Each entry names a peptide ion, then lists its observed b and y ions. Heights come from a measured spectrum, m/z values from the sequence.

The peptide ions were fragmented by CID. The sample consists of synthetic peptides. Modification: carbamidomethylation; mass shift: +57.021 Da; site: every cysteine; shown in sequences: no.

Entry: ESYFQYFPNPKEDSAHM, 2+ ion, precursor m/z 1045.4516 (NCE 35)
mass: 358.154 intensity: 1 ion: y3
mass: 380.145 intensity: 2 ion: b3
mass: 445.186 intensity: 8 ion: y4
mass: 457.705 intensity: 1 ion: y8^2
mass: 514.727 intensity: 1 ion: y9^2
mass: 527.214 intensity: 3 ion: b4
mass: 560.213 intensity: 2 ion: y5
mass: 563.253 intensity: 2 ion: y10^2
mass: 655.272 intensity: 3 ion: b5
mass: 689.256 intensity: 5 ion: y6
mass: 701.327 intensity: 1 ion: b11^2
mass: 718.319 intensity: 2 ion: y12^2
mass: 782.348 intensity: 6 ion: y13^2
mass: 817.351 intensity: 3 ion: y7
mass: 818.336 intensity: 9 ion: b6
mass: 823.362 intensity: 1 ion: b13^2
mass: 855.883 intensity: 13 ion: y14^2
mass: 902.397 intensity: 2 ion: b15^2
mass: 914.404 intensity: 36 ion: y8
mass: 937.414 intensity: 11 ion: y15^2
mass: 965.404 intensity: 18 ion: b7
mass: 970.926 intensity: 26 ion: b16^2
mass: 980.930 intensity: 7 ion: y16^2
mass: 1028.447 intensity: 26 ion: y9
mass: 1062.457 intensity: 2 ion: b8
mass: 1125.499 intensity: 100 ion: y10
mass: 1176.500 intensity: 3 ion: b9
mass: 1272.568 intensity: 50 ion: y11
mass: 1273.552 intensity: 22 ion: b10
mass: 1401.647 intensity: 1 ion: b11
mass: 1435.631 intensity: 27 ion: y12
mass: 1530.690 intensity: 3 ion: b12
mass: 1645.717 intensity: 9 ion: b13
mass: 1710.758 intensity: 1 ion: y14
mass: 1732.749 intensity: 1 ion: b14
mass: 1803.786 intensity: 7 ion: b15

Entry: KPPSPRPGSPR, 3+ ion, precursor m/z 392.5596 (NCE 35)
mass: 175.119 intensity: 1 ion: y1
mass: 180.106 intensity: 1 ion: y3^2
mass: 226.155 intensity: 2 ion: b2
mass: 254.150 intensity: 1 ion: b5^2
mass: 257.143 intensity: 1 ion: y5^2
mass: 272.172 intensity: 1 ion: y2
mass: 332.200 intensity: 1 ion: b6^2
mass: 359.204 intensity: 1 ion: y3
mass: 380.727 intensity: 2 ion: b7^2
mass: 383.720 intensity: 1 ion: y7^2
mass: 409.238 intensity: 1 ion: b8^2
mass: 410.240 intensity: 1 ion: b4
mass: 416.225 intensity: 1 ion: y4
mass: 427.236 intensity: 3 ion: y8^2
mass: 452.754 intensity: 1 ion: b9^2
mass: 475.762 intensity: 46 ion: y9^2
mass: 501.280 intensity: 1 ion: b10^2
mass: 507.293 intensity: 1 ion: b5
mass: 513.278 intensity: 2 ion: y5
mass: 524.288 intensity: 100 ion: y10^2
mass: 663.394 intensity: 1 ion: b6
mass: 760.446 intensity: 1 ion: b7
mass: 766.432 intensity: 1 ion: y7
mass: 853.464 intensity: 1 ion: y8

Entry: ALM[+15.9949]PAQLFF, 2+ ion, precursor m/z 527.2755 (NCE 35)
mass: 166.086 intensity: 27 ion: y1
mass: 185.128 intensity: 1 ion: b2
mass: 313.155 intensity: 24 ion: y2
mass: 332.164 intensity: 14 ion: b3
mass: 426.239 intensity: 56 ion: y3
mass: 500.254 intensity: 30 ion: b5
mass: 554.297 intensity: 14 ion: y4
mass: 628.312 intensity: 100 ion: b6
mass: 722.387 intensity: 29 ion: y6
mass: 741.396 intensity: 41 ion: b7
mass: 869.423 intensity: 4 ion: y7
mass: 888.465 intensity: 84 ion: b8

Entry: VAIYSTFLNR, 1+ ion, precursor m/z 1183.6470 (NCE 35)
mass: 402.246 intensity: 45 ion: y3
mass: 447.260 intensity: 30 ion: b4
mass: 534.292 intensity: 13 ion: b5
mass: 549.314 intensity: 94 ion: y4
mass: 635.340 intensity: 15 ion: b6
mass: 650.362 intensity: 68 ion: y5
mass: 737.394 intensity: 100 ion: y6
mass: 782.408 intensity: 59 ion: b7
mass: 895.492 intensity: 29 ion: b8
mass: 900.457 intensity: 69 ion: y7
mass: 1009.535 intensity: 19 ion: b9
mass: 1013.541 intensity: 50 ion: y8
mass: 1084.579 intensity: 17 ion: y9

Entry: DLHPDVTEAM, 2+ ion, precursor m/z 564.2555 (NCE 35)
mass: 221.095 intensity: 19 ion: y2
mass: 229.118 intensity: 1 ion: b2
mass: 339.166 intensity: 1 ion: b6^2
mass: 350.138 intensity: 3 ion: y3
mass: 366.177 intensity: 3 ion: b3
mass: 389.690 intensity: 1 ion: b7^2
mass: 450.200 intensity: 1 ion: y8^2
mass: 451.186 intensity: 10 ion: y4
mass: 454.211 intensity: 9 ion: b8^2
mass: 463.230 intensity: 1 ion: b4
mass: 489.730 intensity: 100 ion: b9^2
mass: 550.254 intensity: 2 ion: y5
mass: 578.257 intensity: 1 ion: b5
mass: 665.281 intensity: 1 ion: y6
mass: 677.325 intensity: 17 ion: b6
mass: 762.334 intensity: 7 ion: y7
mass: 778.373 intensity: 12 ion: b7
mass: 899.393 intensity: 2 ion: y8
mass: 907.416 intensity: 67 ion: b8
mass: 978.453 intensity: 100 ion: b9
mass: 1012.477 intensity: 1 ion: y9

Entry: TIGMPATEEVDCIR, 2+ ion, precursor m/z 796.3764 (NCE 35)
mass: 272.160 intensity: 10 ion: b3
mass: 288.203 intensity: 1 ion: y2
mass: 403.201 intensity: 7 ion: b4
mass: 448.234 intensity: 5 ion: y3
mass: 500.254 intensity: 1 ion: b5
mass: 511.235 intensity: 1 ion: y8^2
mass: 563.261 intensity: 6 ion: y4
mass: 571.291 intensity: 1 ion: b6
mass: 595.280 intensity: 38 ion: y10^2
mass: 660.800 intensity: 5 ion: y11^2
mass: 662.329 intensity: 4 ion: y5
mass: 672.339 intensity: 1 ion: b7
mass: 689.310 intensity: 16 ion: y12^2
mass: 745.853 intensity: 1 ion: y13^2
mass: 791.372 intensity: 1 ion: y6
mass: 801.381 intensity: 1 ion: b8
mass: 920.414 intensity: 6 ion: y7
mass: 930.424 intensity: 1 ion: b9
mass: 1021.462 intensity: 7 ion: y8
mass: 1029.492 intensity: 1 ion: b10
mass: 1092.499 intensity: 3 ion: y9
mass: 1144.519 intensity: 3 ion: b11
mass: 1189.552 intensity: 100 ion: y10
mass: 1304.550 intensity: 1 ion: b12
mass: 1320.592 intensity: 1 ion: y11
mass: 1377.614 intensity: 12 ion: y12
mass: 1417.634 intensity: 2 ion: b13
mass: 1490.698 intensity: 1 ion: y13

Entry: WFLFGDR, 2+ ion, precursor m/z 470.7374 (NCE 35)
mass: 175.119 intensity: 2 ion: y1
mass: 290.146 intensity: 3 ion: y2
mass: 304.164 intensity: 1 ion: y5^2
mass: 334.155 intensity: 49 ion: b2
mass: 347.167 intensity: 10 ion: y3
mass: 377.698 intensity: 1 ion: y6^2
mass: 447.239 intensity: 19 ion: b3
mass: 494.236 intensity: 35 ion: y4
mass: 594.307 intensity: 4 ion: b4
mass: 607.320 intensity: 100 ion: y5
mass: 651.329 intensity: 1 ion: b5
mass: 754.388 intensity: 6 ion: y6
mass: 766.356 intensity: 2 ion: b6

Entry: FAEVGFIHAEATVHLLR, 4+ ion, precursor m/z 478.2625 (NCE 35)
mass: 175.119 intensity: 1 ion: y1
mass: 180.120 intensity: 1 ion: y4^3
mass: 201.147 intensity: 2 ion: y3^2
mass: 213.143 intensity: 1 ion: y5^3
mass: 219.113 intensity: 18 ion: b2
mass: 269.677 intensity: 2 ion: y4^2
mass: 270.505 intensity: 1 ion: y7^3
mass: 288.203 intensity: 1 ion: y2
mass: 313.519 intensity: 1 ion: y8^3
mass: 319.211 intensity: 1 ion: y5^2
mass: 337.198 intensity: 1 ion: y9^3
mass: 348.155 intensity: 7 ion: b3
mass: 369.735 intensity: 1 ion: y6^2
mass: 382.884 intensity: 3 ion: y10^3
mass: 401.287 intensity: 2 ion: y3
mass: 405.253 intensity: 2 ion: y7^2
mass: 420.579 intensity: 4 ion: y11^3
mass: 447.224 intensity: 4 ion: b4
mass: 451.232 intensity: 1 ion: b8^2
mass: 469.602 intensity: 4 ion: y12^3
mass: 469.775 intensity: 4 ion: y8^2
mass: 486.751 intensity: 1 ion: b9^2
mass: 488.609 intensity: 51 ion: y13^3
mass: 503.921 intensity: 1 ion: b14^3
mass: 504.245 intensity: 1 ion: b5
mass: 505.293 intensity: 3 ion: y9^2
mass: 521.632 intensity: 58 ion: y14^3
mass: 538.346 intensity: 2 ion: y4
mass: 541.616 intensity: 1 ion: b15^3
mass: 551.272 intensity: 1 ion: b10^2
mass: 564.646 intensity: 100 ion: y15^3
mass: 573.823 intensity: 3 ion: y10^2
mass: 579.310 intensity: 1 ion: b16^3
mass: 588.325 intensity: 41 ion: y16^3
mass: 630.365 intensity: 2 ion: y11^2
mass: 637.314 intensity: 1 ion: b12^2
mass: 637.414 intensity: 1 ion: y5
mass: 651.314 intensity: 1 ion: b6
mass: 703.899 intensity: 1 ion: y12^2
mass: 732.410 intensity: 14 ion: y13^2
mass: 738.462 intensity: 1 ion: y6
mass: 755.378 intensity: 1 ion: b14^2
mass: 764.398 intensity: 1 ion: b7
mass: 781.944 intensity: 2 ion: y14^2
mass: 809.499 intensity: 1 ion: y7
mass: 846.465 intensity: 1 ion: y15^2
mass: 868.462 intensity: 1 ion: b16^2
mass: 901.457 intensity: 1 ion: b8
mass: 938.542 intensity: 1 ion: y8
mass: 972.494 intensity: 1 ion: b9
mass: 1009.579 intensity: 1 ion: y9
mass: 1146.638 intensity: 1 ion: y10
mass: 1259.722 intensity: 1 ion: y11
mass: 1273.621 intensity: 1 ion: b12